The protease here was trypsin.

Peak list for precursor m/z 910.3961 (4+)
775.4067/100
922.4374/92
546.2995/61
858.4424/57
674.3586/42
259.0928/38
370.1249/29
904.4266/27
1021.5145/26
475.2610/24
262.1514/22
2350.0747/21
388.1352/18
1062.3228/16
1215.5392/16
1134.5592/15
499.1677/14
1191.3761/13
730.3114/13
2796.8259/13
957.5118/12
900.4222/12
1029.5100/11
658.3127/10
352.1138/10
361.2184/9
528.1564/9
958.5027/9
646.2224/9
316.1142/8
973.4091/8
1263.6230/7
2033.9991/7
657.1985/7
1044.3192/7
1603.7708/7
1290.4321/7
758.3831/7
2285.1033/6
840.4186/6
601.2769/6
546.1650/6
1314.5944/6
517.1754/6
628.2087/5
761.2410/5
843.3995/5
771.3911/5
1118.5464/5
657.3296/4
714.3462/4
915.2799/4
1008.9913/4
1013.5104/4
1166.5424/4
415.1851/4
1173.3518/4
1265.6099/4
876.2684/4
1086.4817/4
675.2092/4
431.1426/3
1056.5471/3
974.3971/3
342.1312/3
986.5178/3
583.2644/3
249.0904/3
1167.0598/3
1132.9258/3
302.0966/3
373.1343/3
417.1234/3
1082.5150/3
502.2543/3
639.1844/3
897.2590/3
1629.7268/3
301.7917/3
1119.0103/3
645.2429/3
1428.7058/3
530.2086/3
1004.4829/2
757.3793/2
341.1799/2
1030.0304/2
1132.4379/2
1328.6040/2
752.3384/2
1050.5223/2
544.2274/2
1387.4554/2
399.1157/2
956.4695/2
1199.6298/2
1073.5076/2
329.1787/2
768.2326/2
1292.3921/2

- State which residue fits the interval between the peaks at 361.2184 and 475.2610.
  The gap equals 114.0426 and corresponds to asparagine (N), which has a residue mass of 114.0429.

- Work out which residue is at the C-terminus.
  It is arginine (R).

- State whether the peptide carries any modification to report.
  Yes, it is modified: oxidation on M25.

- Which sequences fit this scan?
  1. EEEEEDDGEEVDAEGIEDKDIELVM[+15.9949]TQANVSR	99%

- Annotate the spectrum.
  249.0904 int. M[+15.9949]T, 259.0928 b2, 262.1514 y2, 302.0966 int. DGE, 316.1142 int. GEE, 361.2184 y3, 370.1249 b3-18, 373.1343 int. DAEG, 388.1352 b3, 417.1234 int. EDDG, 431.1426 int. DGEE, 475.2610 y4, 499.1677 b4-18, 502.2543 y9-18^2+, 517.1754 b4, 546.2995 y5, 628.2087 b5-18, 646.2224 b5, 657.3296 y6-17, 674.3586 y6, 758.3831 y7-17, 761.2410 b6, 775.4067 y7, 858.4424 y8-64, 876.2684 b7, 904.4266 y8-18, 915.2799 b8-18, 922.4374 y8, 957.5118 y9-64, 1004.4829 y9-17, 1008.9913 y18-17^2+, 1021.5145 y9, 1044.3192 b9-18, 1062.3228 b9, 1073.5076 y19-17^2+, 1166.5424 y21-17^2+, 1173.3518 b10-18, 1191.3761 b10, 1199.6298 y11-64, 1263.6230 y11, 1290.4321 b11, 1387.4554 b12-18, 2033.9991 y18

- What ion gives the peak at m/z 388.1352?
  That peak, m/z 388.1352, is b3: the first 3 residues (EEE), charge 1+.

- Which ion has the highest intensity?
  Ion y7 is the peak at m/z 775.4067: the last 7 residues (TQANVSR), charge 1+.

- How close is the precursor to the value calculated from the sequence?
  That is an error of -0.9 ppm, since the calculated m/z is 910.3969.